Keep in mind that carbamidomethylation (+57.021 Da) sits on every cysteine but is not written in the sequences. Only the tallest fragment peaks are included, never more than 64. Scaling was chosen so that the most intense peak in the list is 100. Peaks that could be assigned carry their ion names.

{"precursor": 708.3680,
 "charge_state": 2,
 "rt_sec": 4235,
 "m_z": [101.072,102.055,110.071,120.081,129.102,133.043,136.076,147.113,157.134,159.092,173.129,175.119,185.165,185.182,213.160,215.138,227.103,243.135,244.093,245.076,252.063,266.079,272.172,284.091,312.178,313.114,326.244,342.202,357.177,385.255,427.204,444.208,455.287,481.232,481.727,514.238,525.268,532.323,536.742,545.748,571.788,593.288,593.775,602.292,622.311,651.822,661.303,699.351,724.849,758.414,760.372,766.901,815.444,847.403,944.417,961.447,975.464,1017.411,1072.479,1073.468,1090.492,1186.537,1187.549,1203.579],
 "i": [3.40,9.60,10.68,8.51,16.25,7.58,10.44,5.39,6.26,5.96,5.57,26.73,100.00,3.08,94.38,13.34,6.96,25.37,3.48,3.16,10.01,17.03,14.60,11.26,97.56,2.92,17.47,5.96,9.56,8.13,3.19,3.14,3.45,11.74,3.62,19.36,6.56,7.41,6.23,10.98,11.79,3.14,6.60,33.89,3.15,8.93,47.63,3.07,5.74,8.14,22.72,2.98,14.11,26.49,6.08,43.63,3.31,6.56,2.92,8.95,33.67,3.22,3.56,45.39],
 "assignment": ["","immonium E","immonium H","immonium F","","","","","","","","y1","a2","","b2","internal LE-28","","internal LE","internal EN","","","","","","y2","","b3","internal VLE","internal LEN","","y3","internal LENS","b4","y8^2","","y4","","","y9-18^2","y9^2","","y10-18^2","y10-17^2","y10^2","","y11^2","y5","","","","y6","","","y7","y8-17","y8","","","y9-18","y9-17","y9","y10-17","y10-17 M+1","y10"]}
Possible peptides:
1) IVLENSVFSDHR (99%)
Calculated monoisotopic mass: 1414.7205 Da
From protein: Clathrin heavy chain (NEMVEDRAFT_v1g163153, A7RVC0)
Residues: 1012-1023
Organism: Nematostella vectensis
Precursor neutral mass: 1414.721 Da
Order not fixed by the main ion series: none

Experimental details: Derived from Nematostella vectensis. The proteins were cleaved with trypsin. MS instrument: Q Exactive | fragmentation: HCD.